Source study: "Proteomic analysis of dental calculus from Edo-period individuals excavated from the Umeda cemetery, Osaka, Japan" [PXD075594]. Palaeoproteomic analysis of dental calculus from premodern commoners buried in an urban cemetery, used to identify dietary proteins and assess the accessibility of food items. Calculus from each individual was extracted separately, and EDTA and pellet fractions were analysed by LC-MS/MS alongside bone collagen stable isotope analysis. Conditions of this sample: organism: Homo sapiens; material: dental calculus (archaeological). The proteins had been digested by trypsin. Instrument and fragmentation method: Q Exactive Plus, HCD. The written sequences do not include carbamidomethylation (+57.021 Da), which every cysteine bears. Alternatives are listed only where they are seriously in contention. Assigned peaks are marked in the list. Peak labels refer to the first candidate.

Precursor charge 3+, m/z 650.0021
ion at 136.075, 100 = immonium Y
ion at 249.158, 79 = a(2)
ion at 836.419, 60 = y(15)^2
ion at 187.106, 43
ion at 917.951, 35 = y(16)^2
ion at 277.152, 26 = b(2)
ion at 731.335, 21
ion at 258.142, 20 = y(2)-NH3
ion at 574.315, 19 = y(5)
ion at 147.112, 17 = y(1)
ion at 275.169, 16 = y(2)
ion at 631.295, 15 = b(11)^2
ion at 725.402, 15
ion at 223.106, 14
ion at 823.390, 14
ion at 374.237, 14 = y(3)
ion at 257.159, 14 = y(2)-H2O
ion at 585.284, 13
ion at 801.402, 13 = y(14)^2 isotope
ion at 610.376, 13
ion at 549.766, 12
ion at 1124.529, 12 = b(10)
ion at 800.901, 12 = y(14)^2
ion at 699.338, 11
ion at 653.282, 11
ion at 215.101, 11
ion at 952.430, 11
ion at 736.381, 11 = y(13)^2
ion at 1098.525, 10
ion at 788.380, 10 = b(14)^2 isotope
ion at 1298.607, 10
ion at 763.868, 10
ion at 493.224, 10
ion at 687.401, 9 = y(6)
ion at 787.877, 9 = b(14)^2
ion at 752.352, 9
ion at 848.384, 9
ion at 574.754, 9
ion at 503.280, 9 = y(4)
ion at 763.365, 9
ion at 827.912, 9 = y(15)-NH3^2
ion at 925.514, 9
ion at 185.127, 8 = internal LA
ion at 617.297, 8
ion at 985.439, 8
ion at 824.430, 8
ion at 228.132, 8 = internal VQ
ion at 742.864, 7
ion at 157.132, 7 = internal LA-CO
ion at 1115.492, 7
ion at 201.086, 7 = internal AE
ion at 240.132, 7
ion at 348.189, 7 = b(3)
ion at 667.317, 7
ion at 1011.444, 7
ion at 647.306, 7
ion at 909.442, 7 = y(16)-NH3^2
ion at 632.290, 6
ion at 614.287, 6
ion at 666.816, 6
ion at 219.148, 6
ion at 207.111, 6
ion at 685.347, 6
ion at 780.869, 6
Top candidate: IYAESFRGAEHLAEVQK - near certain, 99%
Mods: none | Formula: C87H134N24O27 | Error: -0.3 ppm | Matched intensity: 59% | Cleavages seen: 11 of 16 | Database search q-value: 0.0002 | Measured neutral mass: 1946.984 Da | Residues whose order the peaks leave open: S5-E10